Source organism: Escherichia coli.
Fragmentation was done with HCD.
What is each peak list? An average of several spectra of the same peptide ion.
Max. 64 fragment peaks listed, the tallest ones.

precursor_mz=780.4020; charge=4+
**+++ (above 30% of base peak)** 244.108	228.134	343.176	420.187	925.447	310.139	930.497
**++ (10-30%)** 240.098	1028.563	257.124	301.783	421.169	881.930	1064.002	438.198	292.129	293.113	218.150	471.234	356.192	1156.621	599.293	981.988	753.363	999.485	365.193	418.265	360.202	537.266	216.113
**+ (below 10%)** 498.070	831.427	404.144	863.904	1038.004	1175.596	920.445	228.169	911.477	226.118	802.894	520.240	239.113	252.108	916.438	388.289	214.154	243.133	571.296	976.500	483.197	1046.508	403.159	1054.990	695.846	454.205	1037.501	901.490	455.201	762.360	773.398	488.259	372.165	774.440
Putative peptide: VKVETTDGVVQLSGTVDSQAQSDRAESIAK (probable, 90%)
Theoretical neutral mass: 3117.5790 Da
Protein match: Osmotically-inducible protein Y (osmY, P0AFH8)
Location: 157-186
Taxon: Escherichia coli
Annotated peaks:
mz,ion
218.150,y2
418.265,y4
774.440,y7
976.500,y9
1175.596,y11
695.846,y13^2
753.363,y14^2
802.894,y15^2
881.930,y17^2
925.447,y18^2
981.988,y19^2
228.169,b2
773.398,b7
1028.563,b10
1156.621,b11
916.438,y18-H2O^2
1037.501,y20-NH3^2
911.477,b9-H2O
343.176,DRA internal
1038.004,y20-NH3^2+i